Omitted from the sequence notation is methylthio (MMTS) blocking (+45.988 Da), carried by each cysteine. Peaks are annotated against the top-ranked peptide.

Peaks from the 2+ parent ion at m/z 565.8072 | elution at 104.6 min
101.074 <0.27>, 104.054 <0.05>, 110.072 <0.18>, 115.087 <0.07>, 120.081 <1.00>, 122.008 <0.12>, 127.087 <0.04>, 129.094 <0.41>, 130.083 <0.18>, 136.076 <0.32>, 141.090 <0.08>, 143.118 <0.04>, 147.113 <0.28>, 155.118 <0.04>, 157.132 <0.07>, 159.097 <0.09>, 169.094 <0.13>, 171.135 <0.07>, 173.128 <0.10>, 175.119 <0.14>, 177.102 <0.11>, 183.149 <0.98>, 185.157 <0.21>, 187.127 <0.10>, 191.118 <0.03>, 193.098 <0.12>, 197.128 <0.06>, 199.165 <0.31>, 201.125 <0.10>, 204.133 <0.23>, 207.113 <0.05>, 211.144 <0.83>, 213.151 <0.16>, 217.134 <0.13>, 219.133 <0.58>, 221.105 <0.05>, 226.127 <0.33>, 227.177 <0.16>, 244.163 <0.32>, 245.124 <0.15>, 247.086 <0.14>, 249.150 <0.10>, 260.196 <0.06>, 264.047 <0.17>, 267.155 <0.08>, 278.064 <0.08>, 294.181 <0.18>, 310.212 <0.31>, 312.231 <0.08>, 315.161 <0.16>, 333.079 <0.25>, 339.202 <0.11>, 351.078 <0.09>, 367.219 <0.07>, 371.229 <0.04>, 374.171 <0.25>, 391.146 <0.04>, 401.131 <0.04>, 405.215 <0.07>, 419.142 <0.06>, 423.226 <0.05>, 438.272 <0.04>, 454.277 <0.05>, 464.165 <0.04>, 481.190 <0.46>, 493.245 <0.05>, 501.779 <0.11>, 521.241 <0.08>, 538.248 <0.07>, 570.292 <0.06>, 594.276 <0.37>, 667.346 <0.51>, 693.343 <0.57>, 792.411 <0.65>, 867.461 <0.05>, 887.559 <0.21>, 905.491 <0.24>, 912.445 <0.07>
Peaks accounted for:
ion	m/z
y1	147.113
y2	204.133
internal PLV	310.212
internal LVV	312.231
b4	339.202
internal ICQ	391.146
b5	438.272
y4-NH3	464.165
y4	481.190
y9^2	501.779
y5	594.276
y6	693.343
y7	792.411
y8	905.491
Putative IDs:
1. GAPLVVICQGK (confidence 0.99)
Formula: C49H87N13O13S2
Mass error: +1.0 ppm
Intensity explained: 24%
Bond coverage: 8 of 10
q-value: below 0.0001
Precursor neutral mass: 1129.600 Da
Stretches of unproven order: G1-A2, C8-Q9
Probable co-eluting peptide: CNSIPFEFK [z=2] - b2 264.047, y2 294.181, b3 351.078, y3 423.226, y4 570.292, y5 667.346, y7 867.461

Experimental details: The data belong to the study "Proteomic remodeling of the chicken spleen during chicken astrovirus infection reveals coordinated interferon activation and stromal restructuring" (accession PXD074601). Sample from Gallus gallus. Sample conditions: strain: specific-pathogen-free White Leghorn; material: spleen; time: 4 days post-infection. Digestion protease: trypsin. Acquired on Q Exactive.